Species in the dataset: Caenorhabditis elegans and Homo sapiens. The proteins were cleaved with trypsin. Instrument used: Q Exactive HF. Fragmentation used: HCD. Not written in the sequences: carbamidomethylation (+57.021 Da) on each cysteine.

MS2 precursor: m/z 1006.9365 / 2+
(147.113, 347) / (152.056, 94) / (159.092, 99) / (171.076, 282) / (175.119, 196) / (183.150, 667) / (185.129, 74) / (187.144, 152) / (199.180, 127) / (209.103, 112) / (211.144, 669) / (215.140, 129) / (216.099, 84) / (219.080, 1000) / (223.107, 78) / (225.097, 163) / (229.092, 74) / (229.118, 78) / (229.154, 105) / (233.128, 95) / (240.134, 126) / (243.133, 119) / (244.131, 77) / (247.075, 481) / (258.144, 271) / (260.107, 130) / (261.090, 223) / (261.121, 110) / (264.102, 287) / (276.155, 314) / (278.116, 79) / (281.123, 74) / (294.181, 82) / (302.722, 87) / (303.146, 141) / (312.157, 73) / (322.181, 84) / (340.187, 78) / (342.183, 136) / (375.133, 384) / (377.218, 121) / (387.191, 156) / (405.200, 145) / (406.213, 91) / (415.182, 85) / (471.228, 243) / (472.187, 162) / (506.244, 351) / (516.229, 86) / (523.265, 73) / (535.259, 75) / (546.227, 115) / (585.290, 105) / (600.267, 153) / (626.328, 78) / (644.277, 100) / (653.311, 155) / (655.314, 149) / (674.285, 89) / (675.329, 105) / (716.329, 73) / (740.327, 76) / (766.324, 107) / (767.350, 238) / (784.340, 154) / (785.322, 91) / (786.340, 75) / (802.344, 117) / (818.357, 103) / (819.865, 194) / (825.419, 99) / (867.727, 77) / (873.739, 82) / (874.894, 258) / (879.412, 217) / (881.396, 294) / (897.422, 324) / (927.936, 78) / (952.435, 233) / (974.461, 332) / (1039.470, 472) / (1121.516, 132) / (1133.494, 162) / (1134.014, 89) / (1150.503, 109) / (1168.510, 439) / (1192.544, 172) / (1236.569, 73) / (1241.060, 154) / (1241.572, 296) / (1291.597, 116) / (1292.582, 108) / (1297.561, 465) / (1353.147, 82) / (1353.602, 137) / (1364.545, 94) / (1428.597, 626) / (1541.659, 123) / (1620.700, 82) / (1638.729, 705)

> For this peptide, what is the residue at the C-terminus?
Lysine (K)

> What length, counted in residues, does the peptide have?
17 residues long.

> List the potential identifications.
DMQPLMEESANNFTEEK
Confidence in the match: 99%

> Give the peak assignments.
147.11: y1 | 183.15: int(PL-CO) | 211.14: int(PL) | 219.08: a2 | 229.09: int(NN) | 247.08: b2 | 258.14: y2-H2O | 260.11: int(MQ) | 261.09: int(ME) | 276.16: y2 | 342.18: int(PLM) | 375.13: b3 | 387.19: y3-H2O | 405.20: y3 | 471.23: int(PLME) | 472.19: b4 | 506.24: y4 | 600.27: int(PLMEE) | 653.31: y5 | 767.35: y6 | 819.87: y14^2 | 874.89: y15-H2O^2 | 881.40: y7 | 952.44: y8 | 1039.47: y9 | 1150.50: y10-H2O | 1168.51: y10 | 1297.56: y11 | 1428.60: y12 | 1541.66: y13 | 1620.70: y14-H2O | 1638.73: y14

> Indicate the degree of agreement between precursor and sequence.
Against the calculated m/z of 1006.9324, the error is +4.0 ppm.

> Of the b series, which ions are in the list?
b2, b3 and b4.

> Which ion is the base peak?
Ion a2 is the peak at m/z 219.080: the first 2 residues (DM), charge 1+, minus CO.

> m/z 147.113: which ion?
Ion y1 is the peak at m/z 147.113: the last residue (K), charge 1+.